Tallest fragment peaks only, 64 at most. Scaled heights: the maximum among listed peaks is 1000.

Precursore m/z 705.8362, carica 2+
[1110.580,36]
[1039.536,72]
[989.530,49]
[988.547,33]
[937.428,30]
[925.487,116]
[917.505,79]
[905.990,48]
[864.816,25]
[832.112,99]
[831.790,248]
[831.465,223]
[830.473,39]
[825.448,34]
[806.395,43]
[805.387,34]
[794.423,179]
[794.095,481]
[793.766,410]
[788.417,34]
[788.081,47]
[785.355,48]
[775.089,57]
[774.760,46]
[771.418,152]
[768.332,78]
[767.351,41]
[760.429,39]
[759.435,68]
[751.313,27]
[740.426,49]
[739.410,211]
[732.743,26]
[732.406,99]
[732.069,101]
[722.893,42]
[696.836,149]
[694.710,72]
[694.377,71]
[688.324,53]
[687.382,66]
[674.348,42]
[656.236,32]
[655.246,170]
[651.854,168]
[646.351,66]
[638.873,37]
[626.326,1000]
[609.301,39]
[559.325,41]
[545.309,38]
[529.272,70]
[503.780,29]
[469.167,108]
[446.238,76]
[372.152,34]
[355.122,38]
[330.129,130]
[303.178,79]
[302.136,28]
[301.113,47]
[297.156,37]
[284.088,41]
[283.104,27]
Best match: QGDANWLPPEQR
Confidence: 90%
PTMs: none | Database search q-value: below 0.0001 | Protein match: Peptidase, M13 (Neprilysin) family (MXAN_3160, Q1D7L0) | Protein's organism: Myxococcus xanthus | Residues the ladder does not order: Q1-D3, P9-E10, Q11-R12
Explained peaks: 283.104 b3-18, 284.088 b3-17, 301.113 b3, 303.178 y2, 355.122 b4-17, 372.152 b4, 469.167 b5-17, 529.272 y4, 609.301 y5-17, 626.326 y5, 655.246 b6-17, 696.836 p-18^2, 739.410 y6, 767.351 b7-18, 768.332 b7-17, 785.355 b7, 925.487 y7, 1039.536 y8, 1110.580 y9

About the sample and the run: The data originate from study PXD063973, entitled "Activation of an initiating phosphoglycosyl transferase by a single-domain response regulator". Sampled organism(s): Myxococcus xanthus DK 1622. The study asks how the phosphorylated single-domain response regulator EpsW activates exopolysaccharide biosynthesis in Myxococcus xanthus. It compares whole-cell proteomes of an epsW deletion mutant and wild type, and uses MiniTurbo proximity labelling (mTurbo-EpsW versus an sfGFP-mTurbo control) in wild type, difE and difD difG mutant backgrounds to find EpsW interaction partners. Experimental condition: strain: DK1622 background; material: cells. Protease used: trypsin. Acquisition details: instrument Orbitrap Exploris 480, fragmentation HCD.